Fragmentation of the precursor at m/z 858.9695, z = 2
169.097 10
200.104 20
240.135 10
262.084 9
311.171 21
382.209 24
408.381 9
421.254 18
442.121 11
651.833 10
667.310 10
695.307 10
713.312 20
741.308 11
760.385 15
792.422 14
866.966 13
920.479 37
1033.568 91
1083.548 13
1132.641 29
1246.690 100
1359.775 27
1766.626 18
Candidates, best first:
* AGAASLNVLQELEFVR | 0.99
Chemical formula: C76H125N21O24 | Matched intensity: 61% | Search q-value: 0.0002 | Order taken from the database: A1-A3, A4-S5, E11-E13, F14-R16
Assigned peaks: 421.254 -> y3, 792.422 -> y6, 920.479 -> y7, 1033.568 -> y8, 1132.641 -> y9, 1246.690 -> y10, 1359.775 -> y11, 200.104 -> b3

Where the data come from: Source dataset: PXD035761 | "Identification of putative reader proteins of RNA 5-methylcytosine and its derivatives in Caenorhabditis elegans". This one is from Caenorhabditis elegans. The sample: material: whole worm lysate, RNA bait pulldown; time: gravid adult; medium: NGM plates with E. coli HB101. The peptides result from digestion with trypsin. The mass spectrometer used for acquisition was Q Exactive. Multiply charged fragments may be listed at their singly charged m/z, since the data were charge-deconvoluted.